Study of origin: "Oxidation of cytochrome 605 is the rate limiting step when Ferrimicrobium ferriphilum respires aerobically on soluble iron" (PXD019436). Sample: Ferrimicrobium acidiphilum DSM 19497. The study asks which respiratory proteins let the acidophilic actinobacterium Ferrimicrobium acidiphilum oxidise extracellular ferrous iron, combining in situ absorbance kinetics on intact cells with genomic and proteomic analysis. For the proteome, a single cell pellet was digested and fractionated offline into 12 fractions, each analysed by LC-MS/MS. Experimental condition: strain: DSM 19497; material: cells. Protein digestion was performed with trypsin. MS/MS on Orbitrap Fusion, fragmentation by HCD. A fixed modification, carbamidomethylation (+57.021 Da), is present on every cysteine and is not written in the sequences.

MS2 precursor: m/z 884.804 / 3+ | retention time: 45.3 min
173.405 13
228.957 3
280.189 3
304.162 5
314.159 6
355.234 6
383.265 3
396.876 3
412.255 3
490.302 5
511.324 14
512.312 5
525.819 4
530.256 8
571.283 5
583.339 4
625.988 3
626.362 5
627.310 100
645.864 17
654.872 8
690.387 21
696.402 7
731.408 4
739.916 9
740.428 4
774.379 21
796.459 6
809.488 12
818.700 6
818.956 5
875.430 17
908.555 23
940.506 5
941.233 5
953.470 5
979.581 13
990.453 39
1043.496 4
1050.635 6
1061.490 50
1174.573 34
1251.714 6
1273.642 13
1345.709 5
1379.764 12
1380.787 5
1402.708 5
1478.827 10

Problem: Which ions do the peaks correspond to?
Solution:
ion	m/z
y2 +Q[+0.9840]R	304.162
y4 +PE	530.256
y5 +P	627.310
y5^2+	314.159
y6 +F	774.379
y7 +T	875.430
y8 +D	990.453
y9 +A	1061.490
y10 +I	1174.573
y11 +V	1273.642
b3 +LLQ	355.234
b4 +G	412.255
b5 +V	511.324
b8 +GGA	696.402
b9 +L	809.488
b10 +V	908.555
b12 +AA	1050.635
b14 +NS	1251.714
b16 +GA	1379.764
b17 +V	1478.827

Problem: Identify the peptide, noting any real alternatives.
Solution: LLQGVGGALVAANSGAVIADTFPPEQ[+0.9840]R (99%)

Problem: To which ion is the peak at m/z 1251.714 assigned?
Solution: Peak at m/z 1251.714, assigned b14: the first 14 residues (LLQGVGGALVAANS), charge 1+.

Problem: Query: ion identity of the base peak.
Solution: m/z 627.310 is assigned as y5, that is, the last 5 residues (PPEQR), charge 1+.

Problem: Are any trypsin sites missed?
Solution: There are none.

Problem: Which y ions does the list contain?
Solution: y2, y4, y5, y6, y7, y8, y9, y10 and y11.